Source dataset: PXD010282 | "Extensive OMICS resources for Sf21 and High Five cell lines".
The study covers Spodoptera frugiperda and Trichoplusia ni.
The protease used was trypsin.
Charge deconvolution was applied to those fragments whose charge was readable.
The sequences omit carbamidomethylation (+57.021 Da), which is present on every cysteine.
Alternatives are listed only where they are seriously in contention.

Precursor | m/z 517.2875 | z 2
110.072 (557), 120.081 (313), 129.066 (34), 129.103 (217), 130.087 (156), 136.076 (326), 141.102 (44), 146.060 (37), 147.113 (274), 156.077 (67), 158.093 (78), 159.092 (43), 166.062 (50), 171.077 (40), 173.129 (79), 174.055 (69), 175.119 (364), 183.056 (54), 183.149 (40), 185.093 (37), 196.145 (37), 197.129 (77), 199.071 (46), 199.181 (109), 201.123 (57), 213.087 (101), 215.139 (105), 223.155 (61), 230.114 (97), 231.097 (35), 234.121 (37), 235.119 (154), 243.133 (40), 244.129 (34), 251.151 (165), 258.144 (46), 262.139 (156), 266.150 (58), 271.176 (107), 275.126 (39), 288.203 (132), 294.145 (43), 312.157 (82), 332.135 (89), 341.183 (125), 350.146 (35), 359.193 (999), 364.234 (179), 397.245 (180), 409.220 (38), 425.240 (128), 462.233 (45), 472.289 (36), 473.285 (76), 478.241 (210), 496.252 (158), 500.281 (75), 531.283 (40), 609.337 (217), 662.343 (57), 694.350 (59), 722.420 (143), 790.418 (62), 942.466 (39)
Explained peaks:
147.113  y1+
262.139  y2+
359.193  y3+
496.252  y4+
609.337  y5+
722.420  y6+
199.071  b2+
312.157  b3+
425.240  b4+
129.103  y1-H2O+
130.087  y1-NH3+
244.129  y2-H2O+
341.183  y3-H2O+
478.241  y4-H2O+
294.145  b3-H2O+
171.077  a2+
397.245  a4+
173.129  int SL-CO
185.093  int PD-CO
201.123  int SL
213.087  int PD
223.155  int LH-CO
235.119  int HP
251.151  int LH
350.146  int HPD
364.234  int ILH
110.072  H immonium
Suggested sequence: (pyro)-QSLILHPDK
Reliability: confident
Molecular formula: C47H76N12O14
Precursor error: +0.1 ppm
Explained intensity: 60%
Neutral mass: 1032.560 Da
Stretches of unproven order: Q1-S2